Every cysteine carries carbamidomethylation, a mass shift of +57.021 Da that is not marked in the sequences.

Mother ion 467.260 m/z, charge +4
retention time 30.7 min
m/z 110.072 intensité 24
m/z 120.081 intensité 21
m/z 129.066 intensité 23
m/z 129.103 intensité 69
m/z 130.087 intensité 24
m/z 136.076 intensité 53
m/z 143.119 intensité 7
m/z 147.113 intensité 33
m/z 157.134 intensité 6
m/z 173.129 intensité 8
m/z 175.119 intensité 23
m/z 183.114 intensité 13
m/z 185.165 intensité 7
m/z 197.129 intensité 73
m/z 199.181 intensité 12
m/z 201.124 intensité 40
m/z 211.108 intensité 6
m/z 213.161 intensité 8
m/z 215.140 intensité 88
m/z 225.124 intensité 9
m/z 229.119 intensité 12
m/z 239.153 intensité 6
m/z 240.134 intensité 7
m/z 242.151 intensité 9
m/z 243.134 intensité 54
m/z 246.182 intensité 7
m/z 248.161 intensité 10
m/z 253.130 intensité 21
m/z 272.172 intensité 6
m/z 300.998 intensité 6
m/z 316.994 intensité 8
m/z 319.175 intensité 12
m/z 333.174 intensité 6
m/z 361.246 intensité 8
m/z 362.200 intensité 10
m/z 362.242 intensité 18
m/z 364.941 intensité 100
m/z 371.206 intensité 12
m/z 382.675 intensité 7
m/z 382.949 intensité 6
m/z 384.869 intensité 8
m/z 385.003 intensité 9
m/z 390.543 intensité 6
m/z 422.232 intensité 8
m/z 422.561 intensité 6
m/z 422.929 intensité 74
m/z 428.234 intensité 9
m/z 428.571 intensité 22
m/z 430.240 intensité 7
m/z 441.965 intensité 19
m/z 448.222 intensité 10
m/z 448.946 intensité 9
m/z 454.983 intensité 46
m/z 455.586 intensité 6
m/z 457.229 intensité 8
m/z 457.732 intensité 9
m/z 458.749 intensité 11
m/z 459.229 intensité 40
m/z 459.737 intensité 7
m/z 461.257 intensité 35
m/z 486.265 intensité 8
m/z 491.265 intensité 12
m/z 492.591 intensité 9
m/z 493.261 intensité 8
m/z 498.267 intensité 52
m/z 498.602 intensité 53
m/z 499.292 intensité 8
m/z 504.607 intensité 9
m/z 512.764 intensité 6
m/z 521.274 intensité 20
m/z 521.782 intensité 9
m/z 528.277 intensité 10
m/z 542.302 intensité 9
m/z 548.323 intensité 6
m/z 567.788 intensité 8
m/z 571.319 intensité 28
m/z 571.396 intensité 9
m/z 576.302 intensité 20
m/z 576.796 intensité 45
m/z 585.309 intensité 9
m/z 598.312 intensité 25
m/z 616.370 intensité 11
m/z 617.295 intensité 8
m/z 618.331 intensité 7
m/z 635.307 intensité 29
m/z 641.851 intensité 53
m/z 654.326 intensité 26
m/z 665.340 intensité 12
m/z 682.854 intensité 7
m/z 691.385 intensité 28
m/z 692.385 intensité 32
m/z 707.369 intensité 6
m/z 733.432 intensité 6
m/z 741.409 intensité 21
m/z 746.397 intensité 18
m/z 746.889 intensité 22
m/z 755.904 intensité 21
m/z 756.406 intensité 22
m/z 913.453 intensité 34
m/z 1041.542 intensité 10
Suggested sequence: EIIEVLQKGDGNAHSKK, probability 99%
Chemical formula: C80H136N24O27; Monoisotopic mass: 1865.0007 Da; Intensity explained: 38%; Bonds covered: 11 of 16; Species: Homo sapiens; Measured neutral mass: 1865.011 Da
Interpreted peaks: 147.11 -> y1, 362.24 -> y3, 499.29 -> y4, 741.41 -> y7, 371.21 -> y7²⁺, 913.45 -> y9, 457.23 -> y9²⁺, 1041.54 -> y10, 521.27 -> y10²⁺, 585.31 -> y11²⁺, 390.54 -> y11³⁺, 641.85 -> y12²⁺, 428.23 -> y12³⁺, 691.39 -> y13²⁺, 461.26 -> y13³⁺, 755.90 -> y14²⁺, 243.13 -> b2, 129.10 -> y1-H2O, 130.09 -> y1-NH3, 362.20 -> y7-H2O²⁺, 448.22 -> y9-H2O²⁺, 512.76 -> y10-NH3²⁺, 576.30 -> y11-H2O²⁺, 576.80 -> y11-NH3²⁺, 746.89 -> y14-H2O²⁺, 225.12 -> b2-H2O, 215.14 -> a2, 110.07 -> immonium H, 457.73 -> y9²⁺ M+1, 756.41 -> y14²⁺ M+1

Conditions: The specimen is from Homo sapiens. Proteolytic enzyme: trypsin. Ion dissociation was performed by HCD.